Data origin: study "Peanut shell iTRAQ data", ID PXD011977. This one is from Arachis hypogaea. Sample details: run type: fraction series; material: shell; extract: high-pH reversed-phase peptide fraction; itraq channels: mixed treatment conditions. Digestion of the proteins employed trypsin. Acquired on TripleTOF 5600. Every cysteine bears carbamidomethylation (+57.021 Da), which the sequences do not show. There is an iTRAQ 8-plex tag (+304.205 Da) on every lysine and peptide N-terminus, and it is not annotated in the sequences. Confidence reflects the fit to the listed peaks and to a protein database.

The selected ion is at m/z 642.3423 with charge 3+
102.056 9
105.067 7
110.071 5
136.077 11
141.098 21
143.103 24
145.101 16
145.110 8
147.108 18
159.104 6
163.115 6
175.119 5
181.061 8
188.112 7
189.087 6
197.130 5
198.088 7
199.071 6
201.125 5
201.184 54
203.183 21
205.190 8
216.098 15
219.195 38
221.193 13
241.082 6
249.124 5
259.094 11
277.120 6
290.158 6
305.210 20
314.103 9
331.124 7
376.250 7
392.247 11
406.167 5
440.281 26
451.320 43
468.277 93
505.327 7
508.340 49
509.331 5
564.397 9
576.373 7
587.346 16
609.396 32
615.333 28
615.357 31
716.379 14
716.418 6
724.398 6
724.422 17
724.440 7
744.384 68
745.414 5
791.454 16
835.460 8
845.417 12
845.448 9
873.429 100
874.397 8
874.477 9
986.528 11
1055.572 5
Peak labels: 451.32 (y1 +K) | 508.34 (y2 +G) | 609.40 (y3 +T) | 724.42 (y4 +D) | 468.28 (b1 +Y) | 615.33 (b2 +F) | 744.38 (b3 +E) | 873.43 (b4 +E) | 986.53 (b5 +I) | 835.46 (y5-NH3) | 440.28 (a1) | 587.35 (a2) | 716.38 (a3) | 198.09 (internal-SQ-H2O) | 201.13 (internal-IS) | 216.10 (internal-SQ) | 241.08 (internal-EE-H2O) | 249.12 (internal-FE-CO) | 259.09 (internal-EE) | 277.12 (internal-FE) | 331.12 (internal-SQD) | 102.06 (imm. E) | 136.08 (imm. Y)
Matches: {"YFEEISQDTGK": "99%"}
Error: +0.6 ppm | Matched intensity: 55% | Backbone bonds with an ion: 9 of 10 | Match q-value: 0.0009 | Observed mass: 1924.005 Da | Stretches of unproven order: S6-Q7